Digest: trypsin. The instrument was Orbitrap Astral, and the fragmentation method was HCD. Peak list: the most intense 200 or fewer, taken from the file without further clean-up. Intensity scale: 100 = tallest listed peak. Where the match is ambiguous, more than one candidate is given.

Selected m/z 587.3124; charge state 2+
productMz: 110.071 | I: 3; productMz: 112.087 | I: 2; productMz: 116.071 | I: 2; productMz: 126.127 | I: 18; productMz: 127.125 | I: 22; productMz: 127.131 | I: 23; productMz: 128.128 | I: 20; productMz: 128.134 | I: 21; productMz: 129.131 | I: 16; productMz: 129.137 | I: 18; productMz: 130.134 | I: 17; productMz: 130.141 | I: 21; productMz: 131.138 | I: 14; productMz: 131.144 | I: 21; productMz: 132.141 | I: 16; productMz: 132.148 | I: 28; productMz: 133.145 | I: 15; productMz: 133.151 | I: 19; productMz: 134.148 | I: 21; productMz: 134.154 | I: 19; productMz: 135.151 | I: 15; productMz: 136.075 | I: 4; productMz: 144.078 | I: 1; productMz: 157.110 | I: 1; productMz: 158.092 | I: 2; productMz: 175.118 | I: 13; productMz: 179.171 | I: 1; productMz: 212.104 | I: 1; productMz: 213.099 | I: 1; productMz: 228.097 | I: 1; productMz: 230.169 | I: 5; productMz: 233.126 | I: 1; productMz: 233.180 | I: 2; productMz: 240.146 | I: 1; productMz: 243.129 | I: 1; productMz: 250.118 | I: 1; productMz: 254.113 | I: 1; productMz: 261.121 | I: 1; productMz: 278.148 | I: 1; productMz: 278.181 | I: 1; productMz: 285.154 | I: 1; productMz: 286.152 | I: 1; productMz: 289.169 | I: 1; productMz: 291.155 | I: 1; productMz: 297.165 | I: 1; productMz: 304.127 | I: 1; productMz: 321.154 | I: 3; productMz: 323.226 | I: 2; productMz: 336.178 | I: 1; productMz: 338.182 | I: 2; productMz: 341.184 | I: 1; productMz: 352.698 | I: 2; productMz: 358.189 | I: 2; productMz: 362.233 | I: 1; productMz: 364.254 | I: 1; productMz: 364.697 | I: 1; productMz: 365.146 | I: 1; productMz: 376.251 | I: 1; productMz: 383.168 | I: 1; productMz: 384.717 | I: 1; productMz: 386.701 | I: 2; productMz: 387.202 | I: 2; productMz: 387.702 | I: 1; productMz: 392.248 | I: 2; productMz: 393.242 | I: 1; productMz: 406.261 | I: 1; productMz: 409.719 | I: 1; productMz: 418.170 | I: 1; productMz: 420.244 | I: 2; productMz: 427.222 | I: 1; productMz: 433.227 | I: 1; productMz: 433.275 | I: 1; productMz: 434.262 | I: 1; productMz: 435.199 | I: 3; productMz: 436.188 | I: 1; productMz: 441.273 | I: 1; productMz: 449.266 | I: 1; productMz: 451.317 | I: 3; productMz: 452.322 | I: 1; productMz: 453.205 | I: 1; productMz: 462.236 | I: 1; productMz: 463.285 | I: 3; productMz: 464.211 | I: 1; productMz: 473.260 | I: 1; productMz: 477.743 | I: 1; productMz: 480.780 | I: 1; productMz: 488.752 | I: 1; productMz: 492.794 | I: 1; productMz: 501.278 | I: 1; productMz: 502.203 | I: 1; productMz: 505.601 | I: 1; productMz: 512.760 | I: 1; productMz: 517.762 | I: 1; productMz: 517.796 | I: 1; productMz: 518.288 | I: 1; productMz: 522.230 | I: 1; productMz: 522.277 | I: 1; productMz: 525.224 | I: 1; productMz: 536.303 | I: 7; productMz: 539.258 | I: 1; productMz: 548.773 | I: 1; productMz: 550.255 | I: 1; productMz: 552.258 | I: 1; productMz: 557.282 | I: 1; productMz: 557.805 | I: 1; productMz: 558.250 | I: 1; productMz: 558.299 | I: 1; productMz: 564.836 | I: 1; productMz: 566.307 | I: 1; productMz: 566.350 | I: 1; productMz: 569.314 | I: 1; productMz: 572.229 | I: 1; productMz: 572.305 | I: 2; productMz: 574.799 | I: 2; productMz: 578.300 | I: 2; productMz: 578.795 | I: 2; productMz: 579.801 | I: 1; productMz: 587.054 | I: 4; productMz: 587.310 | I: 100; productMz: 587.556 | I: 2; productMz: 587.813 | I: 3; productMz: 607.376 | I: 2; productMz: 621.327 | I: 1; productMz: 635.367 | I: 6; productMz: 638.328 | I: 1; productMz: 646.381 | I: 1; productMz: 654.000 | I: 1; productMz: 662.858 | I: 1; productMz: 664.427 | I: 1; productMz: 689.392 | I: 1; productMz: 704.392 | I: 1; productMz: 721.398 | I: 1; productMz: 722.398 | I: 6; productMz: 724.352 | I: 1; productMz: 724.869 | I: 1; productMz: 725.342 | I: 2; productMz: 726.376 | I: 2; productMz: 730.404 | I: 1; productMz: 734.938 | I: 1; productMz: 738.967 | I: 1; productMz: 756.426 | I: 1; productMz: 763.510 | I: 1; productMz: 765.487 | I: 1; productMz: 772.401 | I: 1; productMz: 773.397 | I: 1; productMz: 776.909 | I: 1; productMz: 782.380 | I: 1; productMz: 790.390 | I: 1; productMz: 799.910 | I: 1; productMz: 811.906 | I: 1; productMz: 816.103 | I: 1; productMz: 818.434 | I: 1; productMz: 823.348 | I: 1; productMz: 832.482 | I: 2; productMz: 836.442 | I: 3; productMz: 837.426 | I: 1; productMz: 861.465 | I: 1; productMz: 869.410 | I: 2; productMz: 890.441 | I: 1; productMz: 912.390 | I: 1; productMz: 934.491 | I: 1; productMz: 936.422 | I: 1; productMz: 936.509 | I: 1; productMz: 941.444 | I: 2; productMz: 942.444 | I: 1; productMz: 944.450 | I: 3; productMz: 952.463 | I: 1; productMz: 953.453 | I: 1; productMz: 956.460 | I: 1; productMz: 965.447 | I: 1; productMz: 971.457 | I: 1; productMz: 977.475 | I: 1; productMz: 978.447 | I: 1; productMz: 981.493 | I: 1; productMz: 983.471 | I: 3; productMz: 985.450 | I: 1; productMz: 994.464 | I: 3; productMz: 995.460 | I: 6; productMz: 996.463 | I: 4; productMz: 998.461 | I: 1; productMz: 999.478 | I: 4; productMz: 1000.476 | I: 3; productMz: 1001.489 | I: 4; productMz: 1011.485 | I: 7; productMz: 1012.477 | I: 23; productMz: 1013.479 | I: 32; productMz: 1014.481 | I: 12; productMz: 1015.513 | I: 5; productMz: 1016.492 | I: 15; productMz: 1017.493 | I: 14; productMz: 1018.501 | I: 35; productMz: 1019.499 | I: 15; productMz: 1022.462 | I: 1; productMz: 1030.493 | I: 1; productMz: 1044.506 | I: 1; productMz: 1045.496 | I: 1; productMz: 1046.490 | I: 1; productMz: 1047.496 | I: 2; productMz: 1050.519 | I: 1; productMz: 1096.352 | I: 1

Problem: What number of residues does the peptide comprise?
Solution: A total of 8 residues.

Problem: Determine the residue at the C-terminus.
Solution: It is arginine (R).

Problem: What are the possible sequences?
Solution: [+304.2071]-SGSVSNYR
Estimated confidence: very high, 99%
Also possible: -

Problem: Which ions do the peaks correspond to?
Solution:
587.310  prec 2+
132.148  reporter ion
127.131  reporter ion
127.125  reporter ion
131.144  reporter ion
130.141  reporter ion
128.134  reporter ion
134.148  reporter ion
128.128  reporter ion
133.151  reporter ion
134.154  reporter ion
129.137  reporter ion
126.127  reporter ion
130.134  reporter ion
132.141  reporter ion
129.131  reporter ion
133.145  reporter ion
135.151  reporter ion
131.138  reporter ion
175.118  y1
536.303  b3
722.398  b5
635.367  b4
136.075  imm. Y
587.813  prec 2+ iso1
435.199  y3-NH3
836.442  b6
321.154  y2-NH3
392.248  b1
158.092  y1-NH3
112.087  imm. R-NH3
607.376  a4
578.300  prec-H2O 2+
338.182  y2
818.434  b6-H2O
522.230  y4-NH3
782.380  y7
981.493  b7-H2O
518.288  b3-H2O
539.258  y4
449.266  b2
157.110  y1-H2O
638.328  y5
364.254  a1
704.392  b5-H2O

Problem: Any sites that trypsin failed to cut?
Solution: The peptide contains none.

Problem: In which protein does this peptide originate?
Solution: 5'-AMP-activated protein kinase catalytic subunit alpha-1 (PRKAA1, Q13131), residues 494 to 501.

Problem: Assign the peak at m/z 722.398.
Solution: The peak at m/z 722.398 is b5: the first 5 residues (SGSVS), charge 1+.